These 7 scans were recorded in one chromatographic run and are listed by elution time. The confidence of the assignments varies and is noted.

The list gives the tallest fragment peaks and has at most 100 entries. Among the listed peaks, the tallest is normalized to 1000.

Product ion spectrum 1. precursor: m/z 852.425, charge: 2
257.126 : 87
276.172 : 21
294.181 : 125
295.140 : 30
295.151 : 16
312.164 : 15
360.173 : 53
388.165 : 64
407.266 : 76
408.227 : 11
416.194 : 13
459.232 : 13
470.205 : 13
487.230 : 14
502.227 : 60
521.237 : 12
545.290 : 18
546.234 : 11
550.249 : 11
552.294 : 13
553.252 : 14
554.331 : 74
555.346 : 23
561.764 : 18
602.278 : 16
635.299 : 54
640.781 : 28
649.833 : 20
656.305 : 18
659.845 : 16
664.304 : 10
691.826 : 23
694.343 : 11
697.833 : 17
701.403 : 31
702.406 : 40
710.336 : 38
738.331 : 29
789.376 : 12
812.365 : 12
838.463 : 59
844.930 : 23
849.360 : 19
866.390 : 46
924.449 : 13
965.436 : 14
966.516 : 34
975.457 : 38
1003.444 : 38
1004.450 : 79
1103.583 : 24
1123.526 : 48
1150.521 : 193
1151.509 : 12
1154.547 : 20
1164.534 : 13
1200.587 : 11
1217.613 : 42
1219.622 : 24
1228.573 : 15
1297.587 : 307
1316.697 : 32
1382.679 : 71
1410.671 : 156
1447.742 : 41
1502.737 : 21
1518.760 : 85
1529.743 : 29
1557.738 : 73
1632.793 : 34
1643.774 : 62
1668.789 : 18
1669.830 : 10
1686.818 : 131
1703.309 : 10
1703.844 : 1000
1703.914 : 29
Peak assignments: 294.181: y2 +FK; 407.266: y3 +I; 554.331: y4 +F; 701.403: y5 +F; 838.463: y6 +H; 1518.760: y12; 1632.793: y13 +N; 866.390: b8; 1003.444: b9 +H; 502.227: b9^2+; 1150.521: b10 +F; 1297.587: b11 +F; 1410.671: b12 +I; 1557.738: b13 +F; 276.172: y2-H2O; 849.360: b8-NH3; 640.781: b11-NH3^2+; 1382.679: a12; 1529.743: a13; 1703.844: parent; 408.227: internal-FFI; 545.290: internal-HFFI
Ranked matches:
1. ANSM(+15.99)IN(-17.03)HVHFFIFK (confidence 60%)
2. something unlisted (confidence 40%)
Neutral mass: 1702.835 Da

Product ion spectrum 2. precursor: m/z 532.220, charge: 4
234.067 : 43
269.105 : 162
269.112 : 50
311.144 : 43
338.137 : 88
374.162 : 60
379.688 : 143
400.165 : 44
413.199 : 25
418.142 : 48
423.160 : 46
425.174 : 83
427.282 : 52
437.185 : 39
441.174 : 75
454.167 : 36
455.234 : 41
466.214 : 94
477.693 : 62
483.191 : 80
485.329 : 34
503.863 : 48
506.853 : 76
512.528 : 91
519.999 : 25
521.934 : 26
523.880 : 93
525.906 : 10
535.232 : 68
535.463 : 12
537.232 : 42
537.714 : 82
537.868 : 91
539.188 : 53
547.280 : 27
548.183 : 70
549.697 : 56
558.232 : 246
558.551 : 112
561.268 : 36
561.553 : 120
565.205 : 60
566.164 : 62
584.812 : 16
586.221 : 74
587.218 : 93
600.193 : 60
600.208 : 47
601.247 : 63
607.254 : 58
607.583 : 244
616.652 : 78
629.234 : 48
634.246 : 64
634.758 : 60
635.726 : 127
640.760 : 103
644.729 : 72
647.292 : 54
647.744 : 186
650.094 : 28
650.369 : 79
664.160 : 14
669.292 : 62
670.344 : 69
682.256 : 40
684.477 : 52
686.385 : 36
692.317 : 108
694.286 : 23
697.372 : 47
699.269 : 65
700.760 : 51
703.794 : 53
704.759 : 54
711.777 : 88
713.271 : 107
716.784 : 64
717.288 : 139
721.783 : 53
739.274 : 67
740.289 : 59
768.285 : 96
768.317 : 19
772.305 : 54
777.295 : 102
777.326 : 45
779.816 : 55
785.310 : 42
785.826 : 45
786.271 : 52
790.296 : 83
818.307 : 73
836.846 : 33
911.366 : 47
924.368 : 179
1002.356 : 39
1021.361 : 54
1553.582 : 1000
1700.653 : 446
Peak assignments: 269.105: b2 +MH; 600.208: b5 +SED; 587.218: b10^2+; 644.729: b11^2+ +D; 713.271: b12^2+ +H; 1553.582: b13 +Q; 777.295: b13^2+; 1700.653: b14 +F; 924.368: b15^2+ +F; 635.726: b11-H2O^2+; 768.285: b13-H2O^2+
Ranked matches:
1. MHSEDSPDHHDHQFFFL (confidence 90%)
Formula: C95H124N26O29S; Calculated monoisotopic mass: 2124.8748 Da; Intensity explained: 30%; Bonds covered: 8 of 16; Neutral mass: 2124.851 Da

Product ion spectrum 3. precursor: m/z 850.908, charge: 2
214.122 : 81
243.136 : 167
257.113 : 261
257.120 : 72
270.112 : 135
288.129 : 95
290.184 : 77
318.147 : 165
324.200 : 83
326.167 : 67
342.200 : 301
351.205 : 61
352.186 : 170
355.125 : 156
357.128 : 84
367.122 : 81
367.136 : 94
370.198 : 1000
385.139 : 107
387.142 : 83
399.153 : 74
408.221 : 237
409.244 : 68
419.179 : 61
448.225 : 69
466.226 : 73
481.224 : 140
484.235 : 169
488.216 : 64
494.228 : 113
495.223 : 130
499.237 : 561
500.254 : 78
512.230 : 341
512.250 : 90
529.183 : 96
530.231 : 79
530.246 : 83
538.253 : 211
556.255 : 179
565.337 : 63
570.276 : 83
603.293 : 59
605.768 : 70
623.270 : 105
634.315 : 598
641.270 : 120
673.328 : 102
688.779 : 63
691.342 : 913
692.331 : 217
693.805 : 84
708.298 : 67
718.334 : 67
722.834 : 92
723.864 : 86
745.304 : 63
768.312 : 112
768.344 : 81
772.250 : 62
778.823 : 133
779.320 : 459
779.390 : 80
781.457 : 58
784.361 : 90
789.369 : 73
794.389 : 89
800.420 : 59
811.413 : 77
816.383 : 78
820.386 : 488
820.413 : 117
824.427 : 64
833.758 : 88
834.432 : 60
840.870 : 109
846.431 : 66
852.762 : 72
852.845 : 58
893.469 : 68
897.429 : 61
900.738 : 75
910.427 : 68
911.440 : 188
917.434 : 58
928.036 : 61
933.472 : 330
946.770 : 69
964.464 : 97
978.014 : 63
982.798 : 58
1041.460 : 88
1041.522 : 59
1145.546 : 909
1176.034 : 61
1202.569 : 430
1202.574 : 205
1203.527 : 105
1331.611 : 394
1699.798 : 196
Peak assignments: 351.205: y3 +GFK; 408.221: y4 +G; 634.315: y6 +PE; 691.342: y7 +G; 820.386: y8 +E; 933.472: y9 +I; 1145.546: y11 +PD; 1202.569: y12 +G; 1331.611: y13 +E; 257.113: b2 +(+27.99)-VE; 370.198: b3 +L; 499.237: b4 +E; 556.255: b5 +G; 768.344: b7 +PD; 673.328: y7-H2O; 352.186: b3-H2O; 481.224: b4-H2O; 538.253: b5-H2O; 342.200: a3; 399.153: internal-EGPD; 488.216: internal-PEGGF
Ranked matches:
1. (+27.99)-VELEGPDIEGPEGGFK (confidence 75%)
2. something unlisted (confidence 25%)
Neutral mass: 1699.801 Da

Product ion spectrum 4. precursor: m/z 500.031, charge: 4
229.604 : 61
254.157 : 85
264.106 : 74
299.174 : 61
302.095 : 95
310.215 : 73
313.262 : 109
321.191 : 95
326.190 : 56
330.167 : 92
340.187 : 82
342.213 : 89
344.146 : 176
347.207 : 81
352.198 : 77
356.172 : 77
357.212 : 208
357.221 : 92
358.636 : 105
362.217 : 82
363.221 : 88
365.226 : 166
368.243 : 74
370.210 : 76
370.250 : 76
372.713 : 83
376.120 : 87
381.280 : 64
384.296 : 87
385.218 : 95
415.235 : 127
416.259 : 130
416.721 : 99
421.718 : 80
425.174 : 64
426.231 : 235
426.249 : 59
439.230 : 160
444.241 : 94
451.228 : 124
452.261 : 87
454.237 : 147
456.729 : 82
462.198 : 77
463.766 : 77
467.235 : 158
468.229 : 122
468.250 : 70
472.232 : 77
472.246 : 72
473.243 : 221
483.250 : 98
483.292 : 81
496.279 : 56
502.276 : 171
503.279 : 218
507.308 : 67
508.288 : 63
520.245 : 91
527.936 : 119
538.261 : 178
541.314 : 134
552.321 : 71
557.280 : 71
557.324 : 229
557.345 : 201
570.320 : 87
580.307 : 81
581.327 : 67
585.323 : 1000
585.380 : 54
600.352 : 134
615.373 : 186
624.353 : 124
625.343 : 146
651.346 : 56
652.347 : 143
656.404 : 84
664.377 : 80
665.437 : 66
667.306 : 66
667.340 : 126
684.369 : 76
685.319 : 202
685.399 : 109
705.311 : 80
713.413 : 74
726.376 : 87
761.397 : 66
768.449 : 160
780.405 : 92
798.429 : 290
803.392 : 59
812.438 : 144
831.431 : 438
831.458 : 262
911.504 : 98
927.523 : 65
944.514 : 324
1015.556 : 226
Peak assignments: 502.276: y4; 615.373: y5 +L; 831.431: y7 +SE; 944.514: y8 +L; 1015.556: y9 +A; 508.288: y9^2+; 600.352: y11^2+ +LA; 357.212: b3 +KID; 472.246: b4 +D; 585.323: b5 +L; 798.429: b8 +VGG; 911.504: b9 +L; 347.207: y3-H2O; 463.766: y8-H2O^2+; 812.438: y16-NH3^2+; 340.187: b3-NH3; 454.237: b4-H2O; 557.324: a5; 330.167: internal-LSE; 344.146: internal-IDD; 356.172: internal-HAF; 451.228: internal-ELHA
Ranked matches:
1. KIDDLVGGLAALSELHAFK (confidence 99%)
Formula: C91H149N23O27; Calculated monoisotopic mass: 1996.0993 Da; Intensity explained: 36%; Bonds covered: 10 of 18; Neutral mass: 1996.095 Da

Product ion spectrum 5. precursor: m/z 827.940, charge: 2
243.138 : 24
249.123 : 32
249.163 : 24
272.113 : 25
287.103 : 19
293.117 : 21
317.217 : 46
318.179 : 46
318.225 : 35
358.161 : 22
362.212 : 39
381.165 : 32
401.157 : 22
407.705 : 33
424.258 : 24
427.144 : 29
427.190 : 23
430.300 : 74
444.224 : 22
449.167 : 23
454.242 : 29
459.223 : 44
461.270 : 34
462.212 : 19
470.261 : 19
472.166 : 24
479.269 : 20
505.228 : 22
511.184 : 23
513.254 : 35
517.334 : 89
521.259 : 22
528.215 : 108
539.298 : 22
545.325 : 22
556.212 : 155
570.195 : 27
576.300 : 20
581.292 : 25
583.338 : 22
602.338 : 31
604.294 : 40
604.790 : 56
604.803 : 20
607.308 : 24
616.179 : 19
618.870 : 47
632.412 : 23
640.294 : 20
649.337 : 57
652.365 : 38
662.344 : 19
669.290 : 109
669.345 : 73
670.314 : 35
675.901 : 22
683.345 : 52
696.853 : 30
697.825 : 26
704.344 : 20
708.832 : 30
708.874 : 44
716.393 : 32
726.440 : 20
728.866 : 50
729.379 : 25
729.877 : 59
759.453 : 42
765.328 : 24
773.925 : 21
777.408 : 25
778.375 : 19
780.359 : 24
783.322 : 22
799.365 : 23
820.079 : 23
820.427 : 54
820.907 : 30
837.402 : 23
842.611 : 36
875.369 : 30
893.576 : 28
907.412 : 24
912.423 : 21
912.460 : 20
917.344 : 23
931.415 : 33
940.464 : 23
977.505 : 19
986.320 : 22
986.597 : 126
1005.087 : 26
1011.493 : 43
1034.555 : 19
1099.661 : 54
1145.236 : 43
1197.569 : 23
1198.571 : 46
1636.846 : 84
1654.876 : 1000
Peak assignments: 317.217: y3 +LGK; 430.300: y4 +L; 517.334: y5 +S; 759.453: y7 +EL; 986.597: y9 +NL; 1099.661: y10 +I; 618.870: y11^2+ +H; 675.901: y12^2+ +N; 556.212: b4; 669.290: b5 +I; 287.103: b2-H2O; 765.328: b6-H2O; 604.294: b10-H2O^2+; 604.790: b10-NH3^2+; 528.215: a4; 1654.876: parent; 470.261: internal-INLE
Ranked matches:
1. (+27.99)-EFNHINLELSLLGK (confidence 90%)
Formula: C75H119N19O23; Calculated monoisotopic mass: 1653.8726 Da; Intensity explained: 45%; Bonds covered: 8 of 13; Neutral mass: 1653.865 Da

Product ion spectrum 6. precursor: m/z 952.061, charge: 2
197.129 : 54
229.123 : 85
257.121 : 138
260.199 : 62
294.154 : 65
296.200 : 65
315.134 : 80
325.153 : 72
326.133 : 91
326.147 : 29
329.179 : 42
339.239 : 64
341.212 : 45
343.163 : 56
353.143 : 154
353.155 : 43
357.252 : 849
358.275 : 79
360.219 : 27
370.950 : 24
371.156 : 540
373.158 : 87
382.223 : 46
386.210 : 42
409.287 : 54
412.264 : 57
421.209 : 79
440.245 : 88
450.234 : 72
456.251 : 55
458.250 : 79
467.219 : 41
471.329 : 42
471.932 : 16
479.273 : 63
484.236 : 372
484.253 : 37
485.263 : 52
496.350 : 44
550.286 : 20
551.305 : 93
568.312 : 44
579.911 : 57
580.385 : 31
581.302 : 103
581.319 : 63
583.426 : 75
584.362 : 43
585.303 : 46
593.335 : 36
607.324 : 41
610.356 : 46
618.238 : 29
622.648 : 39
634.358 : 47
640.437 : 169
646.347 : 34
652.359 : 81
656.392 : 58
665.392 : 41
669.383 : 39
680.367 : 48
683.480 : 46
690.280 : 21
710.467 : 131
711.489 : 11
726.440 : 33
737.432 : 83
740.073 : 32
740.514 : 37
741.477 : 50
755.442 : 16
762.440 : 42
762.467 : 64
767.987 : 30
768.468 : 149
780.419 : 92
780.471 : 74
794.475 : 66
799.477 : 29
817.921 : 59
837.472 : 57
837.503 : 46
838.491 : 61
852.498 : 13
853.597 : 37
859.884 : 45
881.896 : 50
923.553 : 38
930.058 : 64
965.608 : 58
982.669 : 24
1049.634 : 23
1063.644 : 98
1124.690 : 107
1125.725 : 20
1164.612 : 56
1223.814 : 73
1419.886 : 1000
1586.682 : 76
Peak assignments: 260.199: y2 +LK; 357.252: y3 +P; 583.426: y5 +LI; 640.437: y6 +G; 1124.690: y11; 1419.886: y14 +PVV; 371.156: b3 +(+27.99)-DLN; 484.236: b4 +L; 581.302: b5 +P; 680.367: b6 +V; 1164.612: b11; 339.239: y3-H2O; 353.143: b3-H2O; 467.219: b4-NH3; 343.163: a3; 197.129: internal-PV; 568.312: internal-PVVGSQ
Ranked matches:
1. (+27.99)-DLNLPVVGSQIVGLIPLK (confidence 90%)
Formula: C88H151N21O25; Calculated monoisotopic mass: 1902.1190 Da; Intensity explained: 46%; Bonds covered: 10 of 17; Neutral mass: 1902.107 Da

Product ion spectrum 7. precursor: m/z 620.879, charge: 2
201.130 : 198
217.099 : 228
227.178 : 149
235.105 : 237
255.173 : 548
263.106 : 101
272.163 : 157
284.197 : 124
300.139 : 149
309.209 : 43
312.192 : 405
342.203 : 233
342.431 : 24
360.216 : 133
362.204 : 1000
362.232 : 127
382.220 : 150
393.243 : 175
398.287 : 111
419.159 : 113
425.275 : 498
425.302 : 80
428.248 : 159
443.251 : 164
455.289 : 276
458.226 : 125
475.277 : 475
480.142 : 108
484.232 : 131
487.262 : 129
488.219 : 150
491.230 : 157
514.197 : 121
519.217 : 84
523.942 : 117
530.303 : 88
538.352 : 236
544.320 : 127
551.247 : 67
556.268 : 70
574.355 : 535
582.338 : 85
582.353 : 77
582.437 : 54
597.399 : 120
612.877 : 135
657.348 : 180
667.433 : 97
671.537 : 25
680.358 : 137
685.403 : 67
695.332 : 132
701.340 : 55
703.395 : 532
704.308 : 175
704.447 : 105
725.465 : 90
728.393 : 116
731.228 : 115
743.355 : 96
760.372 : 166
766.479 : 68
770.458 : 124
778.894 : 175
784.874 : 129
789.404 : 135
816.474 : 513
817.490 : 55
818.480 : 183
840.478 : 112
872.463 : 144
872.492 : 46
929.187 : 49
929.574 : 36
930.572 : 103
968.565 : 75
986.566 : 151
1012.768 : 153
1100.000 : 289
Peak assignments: 362.204: y3 +SQK; 574.355: y5 +VL; 703.395: y6 +E; 816.474: y7 +L; 929.574: y8 +L; 255.173: b2 +(+27.99)-LI; 312.192: b3 +G; 425.275: b4 +L; 538.352: b5 +L; 766.479: b7 +EV; 968.565: y9-H2O; 227.178: a2; 284.197: a3; 342.203: internal-LEV; 428.248: internal-VLSQ; 455.289: internal-LLEV
Ranked matches:
1. (+27.99)-LIGLLEVLSQK (confidence 90%)
Formula: C57H101N13O17; Calculated monoisotopic mass: 1239.7438 Da; Intensity explained: 40%; Bonds covered: 7 of 10; Neutral mass: 1239.743 Da

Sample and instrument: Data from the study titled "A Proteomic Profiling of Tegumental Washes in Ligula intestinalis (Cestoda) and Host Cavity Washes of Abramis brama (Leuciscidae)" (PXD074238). The proteins underwent trypsin digestion. Data were collected on timsTOF Pro.